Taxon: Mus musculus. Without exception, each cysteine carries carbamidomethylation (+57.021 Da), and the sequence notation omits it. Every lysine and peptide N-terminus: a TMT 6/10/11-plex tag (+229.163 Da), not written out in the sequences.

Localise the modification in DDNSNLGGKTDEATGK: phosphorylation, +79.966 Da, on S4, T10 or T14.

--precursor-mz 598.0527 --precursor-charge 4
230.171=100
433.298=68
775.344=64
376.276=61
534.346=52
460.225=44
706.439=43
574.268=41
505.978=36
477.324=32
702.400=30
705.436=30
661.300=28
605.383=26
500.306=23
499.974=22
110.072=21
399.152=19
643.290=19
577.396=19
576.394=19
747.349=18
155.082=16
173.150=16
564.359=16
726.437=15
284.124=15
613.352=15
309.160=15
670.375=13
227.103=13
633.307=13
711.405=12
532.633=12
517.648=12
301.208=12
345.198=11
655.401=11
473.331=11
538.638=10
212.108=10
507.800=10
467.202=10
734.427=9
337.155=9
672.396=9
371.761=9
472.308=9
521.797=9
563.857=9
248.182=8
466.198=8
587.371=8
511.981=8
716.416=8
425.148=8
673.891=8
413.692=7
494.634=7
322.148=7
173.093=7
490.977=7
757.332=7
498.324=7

The peptide is DDNSNLGGKT[+79.9663]DEATGK, with the modification on T10. What is seen for y3+ at 534.346, y4+ at 605.383 and y5+ at 734.427 fits T10 and does not fit T14. Putting the modification on T10 matches b4+ at 661.300 and b5+ at 775.344; putting it on S4 does not.

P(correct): 0.98
Peak identities:
| m/z | ion |
|---|---|
| 376.276 | y1+ |
| 433.298 | y2+ |
| 534.346 | y3+ |
| 605.383 | y4+ |
| 734.427 | y5+ |
| 345.198 | b1+ |
| 460.225 | b2+ |
| 574.268 | b3+ |
| 661.300 | b4+ |
| 775.344 | b5+ |
| 587.371 | y4-H2O+ |
| 716.416 | y5-H2O+ |
| 673.891 | y9-H3PO4++ |
| 702.400 | y10-H3PO4++ |
| 643.290 | b4-H2O+ |
| 757.332 | b5-H2O+ |
| 633.307 | a4+ |
| 747.349 | a5+ |
| 472.308 | GGK internal |
| 230.171 | whole tag |